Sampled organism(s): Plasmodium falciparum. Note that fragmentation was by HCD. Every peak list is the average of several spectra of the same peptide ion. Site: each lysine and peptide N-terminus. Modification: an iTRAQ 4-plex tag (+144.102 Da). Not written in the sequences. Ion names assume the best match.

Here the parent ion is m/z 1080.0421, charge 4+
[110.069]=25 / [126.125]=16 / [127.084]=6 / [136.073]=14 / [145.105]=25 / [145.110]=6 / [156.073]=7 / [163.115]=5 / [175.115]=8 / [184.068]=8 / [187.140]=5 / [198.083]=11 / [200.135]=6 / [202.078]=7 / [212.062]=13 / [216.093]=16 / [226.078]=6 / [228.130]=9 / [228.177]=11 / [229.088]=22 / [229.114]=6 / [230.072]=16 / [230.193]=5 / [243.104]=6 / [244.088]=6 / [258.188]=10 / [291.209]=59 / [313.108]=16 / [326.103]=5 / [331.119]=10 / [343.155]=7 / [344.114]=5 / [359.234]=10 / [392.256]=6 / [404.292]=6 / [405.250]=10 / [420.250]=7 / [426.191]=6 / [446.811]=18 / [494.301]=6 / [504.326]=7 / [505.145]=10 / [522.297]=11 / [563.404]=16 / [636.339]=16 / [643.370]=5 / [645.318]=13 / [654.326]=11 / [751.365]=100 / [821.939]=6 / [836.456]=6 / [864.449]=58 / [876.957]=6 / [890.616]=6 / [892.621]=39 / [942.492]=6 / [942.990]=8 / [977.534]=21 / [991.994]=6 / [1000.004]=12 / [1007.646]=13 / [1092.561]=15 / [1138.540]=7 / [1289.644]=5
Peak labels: 136.073 immonium Y; 145.110 whole tag; 198.083 internal-NT-H2O; 200.135 internal-NI-CO; 202.078 internal-ND-CO; 216.093 internal-NT; 228.130 internal-NI; 229.088 internal-NN; 229.114 internal-DL; 230.072 internal-ND; 230.193 a1; 243.104 internal-NQ; 258.188 b1; 291.209 y1; 313.108 internal-DNT-H2O; 331.119 internal-DNT; 343.155 internal-NDL; 344.114 internal-NND; 359.234 b2; 446.811 y4²⁺; 494.301 a3; 504.326 y5²⁺; 522.297 b3; 563.404 y2; 636.339 b4; 643.370 y7²⁺; 751.365 b5; 836.456 a6; 864.449 b6; 876.957 y11-NH3²⁺; 892.621 y4; 942.492 y12²⁺; 942.990 y12²⁺ isotope; 977.534 b7; 1007.646 y5; 1092.561 b8; 1289.644 b10-H2O
Proposed peptides:
* ITYNDLIDNTITNNNDNNINNQNQNYDDGKKK (fairly confident)
PTMs: only the fixed ones; Formula: C170[13C]12H290N52[15N]4O65; Monoisotopic mass: 4316.1393 Da; Bonds covered: 14 of 31